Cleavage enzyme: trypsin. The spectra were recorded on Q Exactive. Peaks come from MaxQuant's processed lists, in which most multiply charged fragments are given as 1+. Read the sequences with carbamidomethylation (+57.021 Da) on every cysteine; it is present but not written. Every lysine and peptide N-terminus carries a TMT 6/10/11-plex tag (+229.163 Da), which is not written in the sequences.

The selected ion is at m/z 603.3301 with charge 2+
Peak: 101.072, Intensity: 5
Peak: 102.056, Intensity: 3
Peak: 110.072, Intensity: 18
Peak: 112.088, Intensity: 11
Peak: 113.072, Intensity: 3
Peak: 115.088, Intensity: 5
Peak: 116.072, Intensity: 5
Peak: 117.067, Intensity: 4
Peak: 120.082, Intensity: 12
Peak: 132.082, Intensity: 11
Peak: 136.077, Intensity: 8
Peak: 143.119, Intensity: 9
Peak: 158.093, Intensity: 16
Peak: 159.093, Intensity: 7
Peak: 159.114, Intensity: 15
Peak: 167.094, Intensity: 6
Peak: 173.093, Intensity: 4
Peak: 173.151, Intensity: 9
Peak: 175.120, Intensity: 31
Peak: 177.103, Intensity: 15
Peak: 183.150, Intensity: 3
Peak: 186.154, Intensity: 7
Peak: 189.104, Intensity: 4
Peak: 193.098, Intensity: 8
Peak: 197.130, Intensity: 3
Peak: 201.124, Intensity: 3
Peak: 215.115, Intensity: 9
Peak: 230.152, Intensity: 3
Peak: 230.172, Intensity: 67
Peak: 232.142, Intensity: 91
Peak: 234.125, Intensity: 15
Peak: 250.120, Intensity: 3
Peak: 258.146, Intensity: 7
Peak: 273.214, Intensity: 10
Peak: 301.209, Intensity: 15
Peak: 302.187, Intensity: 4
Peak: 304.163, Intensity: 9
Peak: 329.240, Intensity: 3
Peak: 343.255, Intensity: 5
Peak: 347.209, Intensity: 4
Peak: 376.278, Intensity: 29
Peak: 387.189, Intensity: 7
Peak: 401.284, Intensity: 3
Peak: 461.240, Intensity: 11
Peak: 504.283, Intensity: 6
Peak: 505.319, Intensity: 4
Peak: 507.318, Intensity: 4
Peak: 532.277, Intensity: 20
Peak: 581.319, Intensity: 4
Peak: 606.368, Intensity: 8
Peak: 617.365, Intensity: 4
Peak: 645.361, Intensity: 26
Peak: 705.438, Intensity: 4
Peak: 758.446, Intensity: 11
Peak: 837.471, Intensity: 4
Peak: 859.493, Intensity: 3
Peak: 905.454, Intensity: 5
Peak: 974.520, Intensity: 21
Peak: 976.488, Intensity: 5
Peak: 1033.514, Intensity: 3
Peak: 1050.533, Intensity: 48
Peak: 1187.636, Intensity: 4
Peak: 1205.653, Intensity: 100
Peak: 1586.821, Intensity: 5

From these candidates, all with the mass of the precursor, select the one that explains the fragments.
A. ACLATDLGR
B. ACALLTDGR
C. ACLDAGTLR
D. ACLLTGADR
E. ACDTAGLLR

ACALLTDGR, choice B.

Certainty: 99%
Annotation: 1205.65 [precursor+], 232.14 [y2+], 230.17 [intact tag], 175.12 [y1+], 645.36 [b4+], 974.52 [b7+], 532.28 [b3+], 158.09 [y1-NH3+], 301.21 [b1+], 112.09 [imm(R-NH3)], 758.45 [b5+], 461.24 [b2+], 273.21 [a1+], 215.12 [y2-NH3+], 387.19 [int. LTDG], 504.28 [a3+], 905.45 [y8+], 617.37 [a4+], 859.49 [b6+]